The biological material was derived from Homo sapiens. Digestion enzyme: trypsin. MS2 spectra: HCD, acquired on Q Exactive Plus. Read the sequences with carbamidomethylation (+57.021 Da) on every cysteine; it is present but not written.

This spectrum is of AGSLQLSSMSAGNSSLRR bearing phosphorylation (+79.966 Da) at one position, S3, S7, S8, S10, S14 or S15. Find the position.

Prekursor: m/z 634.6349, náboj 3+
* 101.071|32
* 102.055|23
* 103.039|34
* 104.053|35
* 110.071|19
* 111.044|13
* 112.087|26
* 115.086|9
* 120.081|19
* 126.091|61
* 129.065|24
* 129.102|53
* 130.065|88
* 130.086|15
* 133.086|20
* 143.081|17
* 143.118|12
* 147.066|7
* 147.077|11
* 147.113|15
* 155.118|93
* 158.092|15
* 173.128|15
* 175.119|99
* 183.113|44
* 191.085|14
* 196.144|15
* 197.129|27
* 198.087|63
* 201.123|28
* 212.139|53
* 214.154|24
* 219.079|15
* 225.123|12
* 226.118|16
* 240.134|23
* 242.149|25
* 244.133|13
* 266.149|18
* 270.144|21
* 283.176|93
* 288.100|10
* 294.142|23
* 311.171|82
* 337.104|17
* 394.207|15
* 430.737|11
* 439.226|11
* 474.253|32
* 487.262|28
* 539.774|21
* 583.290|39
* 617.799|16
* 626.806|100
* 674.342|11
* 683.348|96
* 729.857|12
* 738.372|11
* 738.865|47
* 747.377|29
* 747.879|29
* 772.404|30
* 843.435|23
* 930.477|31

Agreement with y12++ at 626.806, y13++ at 683.348 and y14++ at 747.377 is found for S3 but not for S7. S3, not S8, is consistent with y11++ at 583.290, y12++ at 626.806 and y13++ at 683.348. The signal assigned to y11++ at 583.290, y12++ at 626.806 and y13++ at 683.348 is compatible with S3 and not with S10. Position of the modification: S3. Written out: AGS[Phospho]LQLSSMSAGNSSLRR.

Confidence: 99%
Fragment ions: 175.119 (y1); 430.737 (y8++); 474.253 (y9++); 539.774 (y10++); 583.290 (y11++); 626.806 (y12++); 683.348 (y13++); 747.377 (y14++); 129.065 (b2); 158.092 (y1-NH3); 772.404 (y7-NH3); 843.435 (y8-NH3); 930.477 (y9-NH3); 617.799 (y12-H2O++); 674.342 (y13-H2O++); 738.372 (y14-H2O++); 738.865 (y14-NH3++); 198.087 (b3-H3PO4); 311.171 (b4-H3PO4); 439.226 (b5-H3PO4); 101.071 (a2); 173.128 (internal LS-CO); 183.113 (internal LS-H2O); 191.085 (internal SM-CO); 201.123 (internal LS); 214.154 (internal LQ-CO); 219.079 (internal SM); 242.149 (internal LQ); 104.053 (immonium M); 112.087 (immonium R-NH3); 747.879 (y14++ isotope)